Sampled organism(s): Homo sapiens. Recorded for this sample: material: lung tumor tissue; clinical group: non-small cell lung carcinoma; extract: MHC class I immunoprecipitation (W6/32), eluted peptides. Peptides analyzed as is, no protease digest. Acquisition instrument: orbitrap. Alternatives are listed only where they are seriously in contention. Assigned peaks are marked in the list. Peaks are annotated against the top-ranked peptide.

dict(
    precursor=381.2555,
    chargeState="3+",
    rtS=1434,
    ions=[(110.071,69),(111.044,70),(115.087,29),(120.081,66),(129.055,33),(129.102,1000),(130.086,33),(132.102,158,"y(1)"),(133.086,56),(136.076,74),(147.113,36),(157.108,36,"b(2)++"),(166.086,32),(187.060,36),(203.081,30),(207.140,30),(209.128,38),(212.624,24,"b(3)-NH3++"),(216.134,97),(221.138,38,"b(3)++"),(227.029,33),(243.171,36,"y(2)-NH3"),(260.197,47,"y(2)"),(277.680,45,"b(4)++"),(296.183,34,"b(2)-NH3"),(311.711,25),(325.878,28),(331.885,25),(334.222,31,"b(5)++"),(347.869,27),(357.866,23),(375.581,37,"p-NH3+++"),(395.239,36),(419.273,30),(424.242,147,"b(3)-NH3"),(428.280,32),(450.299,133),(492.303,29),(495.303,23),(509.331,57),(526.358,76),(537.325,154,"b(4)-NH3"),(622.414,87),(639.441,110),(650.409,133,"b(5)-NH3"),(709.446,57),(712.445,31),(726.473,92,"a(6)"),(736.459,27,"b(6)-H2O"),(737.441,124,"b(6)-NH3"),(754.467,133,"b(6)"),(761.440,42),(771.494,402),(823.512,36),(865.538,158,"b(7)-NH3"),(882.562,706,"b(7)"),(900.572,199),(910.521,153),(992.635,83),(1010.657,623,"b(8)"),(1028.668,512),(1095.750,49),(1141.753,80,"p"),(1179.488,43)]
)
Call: RRQLLSKKL
Confidence: very strong
Elemental formula: C50H96N18O12 | Theoretical neutral mass: 1140.7455 Da | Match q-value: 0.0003 | Protein: 3-hydroxy-3-methylglutaryl-coenzyme A reductase (HMGCR, P04035) | Position in protein: 495-503 | Taxon: Homo sapiens